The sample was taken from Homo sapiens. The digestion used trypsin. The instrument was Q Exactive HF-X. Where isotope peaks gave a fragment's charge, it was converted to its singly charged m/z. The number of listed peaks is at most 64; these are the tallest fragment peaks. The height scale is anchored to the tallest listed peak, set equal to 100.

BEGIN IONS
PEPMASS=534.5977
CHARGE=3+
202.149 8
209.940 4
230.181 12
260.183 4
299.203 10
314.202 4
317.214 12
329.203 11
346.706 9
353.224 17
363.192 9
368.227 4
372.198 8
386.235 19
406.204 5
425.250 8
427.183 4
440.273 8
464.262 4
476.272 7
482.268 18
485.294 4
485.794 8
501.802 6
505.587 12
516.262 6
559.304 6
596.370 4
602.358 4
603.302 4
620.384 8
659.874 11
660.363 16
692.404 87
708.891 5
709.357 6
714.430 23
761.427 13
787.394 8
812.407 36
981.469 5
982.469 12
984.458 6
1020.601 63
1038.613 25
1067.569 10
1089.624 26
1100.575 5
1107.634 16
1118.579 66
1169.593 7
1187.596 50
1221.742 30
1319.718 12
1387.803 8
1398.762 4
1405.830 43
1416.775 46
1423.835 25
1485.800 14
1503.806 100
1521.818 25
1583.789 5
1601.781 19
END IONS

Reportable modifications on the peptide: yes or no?
Yes: a SILAC label on K3, phosphorylation on S4, a heavy SILAC label on R6, phosphorylation on S7 and a heavy SILAC label on R13.

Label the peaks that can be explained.
692.404: y6; 1118.579: y9; 1020.601: y9-H3PO4; 1187.596: y10-H3PO4; 1416.775: y12-H3PO4; 812.407: b7-H3PO4; 386.235: b4-H3PO4; 1601.781: precursor; 482.268: y4; 353.224: y3; 660.363: y11-H3PO4++; 761.427: y7-H3PO4; 1319.718: y11-H3PO4; 317.214: b3; 230.181: internal-PK[Label:2H(4)]; 505.587: y12+++; 299.203: b3-H2O; 363.192: b6-H2O++; 346.706: y6++; 372.198: b6++; 559.304: internal-K[Label:2H(4)]S[Phospho]PR[Label:13C(6)]; 709.357: y11++; 1100.575: y9-H2O; 708.891: y12-H3PO4++; 260.183: internal-PR[Label:13C(6)]; 427.183: internal-S[Phospho]PR[Label:13C(6)]; 464.262: y4-H2O

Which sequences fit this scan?
SPK[Label:2H(4)]S[Phospho]PR[Label:13C(6)]S[Phospho]PLEATR[Label:13C(6)], very high, 99%